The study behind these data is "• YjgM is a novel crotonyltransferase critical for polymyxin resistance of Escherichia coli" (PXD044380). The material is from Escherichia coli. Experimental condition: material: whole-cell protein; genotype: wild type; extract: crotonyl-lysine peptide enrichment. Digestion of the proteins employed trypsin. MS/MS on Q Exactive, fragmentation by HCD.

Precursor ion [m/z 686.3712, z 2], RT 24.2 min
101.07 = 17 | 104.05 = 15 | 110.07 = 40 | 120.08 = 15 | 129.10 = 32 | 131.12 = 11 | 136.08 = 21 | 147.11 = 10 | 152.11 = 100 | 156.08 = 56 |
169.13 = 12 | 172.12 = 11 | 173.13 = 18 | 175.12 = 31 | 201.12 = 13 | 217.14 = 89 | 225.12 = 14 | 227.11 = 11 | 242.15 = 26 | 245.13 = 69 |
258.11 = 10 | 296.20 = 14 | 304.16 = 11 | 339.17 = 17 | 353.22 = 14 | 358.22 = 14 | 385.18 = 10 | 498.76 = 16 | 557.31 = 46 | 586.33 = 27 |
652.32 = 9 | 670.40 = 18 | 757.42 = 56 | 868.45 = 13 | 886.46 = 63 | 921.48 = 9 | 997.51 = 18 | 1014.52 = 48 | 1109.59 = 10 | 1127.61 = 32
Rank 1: MLLQESIGK(+68.03)ER
Assignment confidence: 0.90
Elemental formula: C59H102N16O19S
Monoisotopic mass: 1370.7228 Da
Share of listed intensity explained: 56%
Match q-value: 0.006
Protein: NADH-quinone oxidoreductase subunit B (nuoB, P0AFC9)
Residues: 170-180
Measured neutral mass: 1370.728 Da
Specificity: one end was not made by the enzyme
Order not fixed by the main ion series: M1-L2, S6-I7, G8-K9
Peaks accounted for: 175.12 [y1 +R]; 304.16 [y2 +E]; 557.31 [y4 +GK(+68.03)]; 757.42 [y6 +SI]; 886.46 [y7 +E]; 1014.52 [y8 +Q]; 1127.61 [y9 +L]; 245.13 [b2 +ML]; 358.22 [b3 +L]; 868.45 [y7-H2O]; 498.76 [y8-H2O²⁺]; 1109.59 [y9-H2O]; 217.14 [a2]; 173.13 [internal SI-CO]; 201.12 [internal SI]; 242.15 [internal LQ]; 258.11 [internal QE]; 101.07 [Imm-Q]; 104.05 [Imm-M]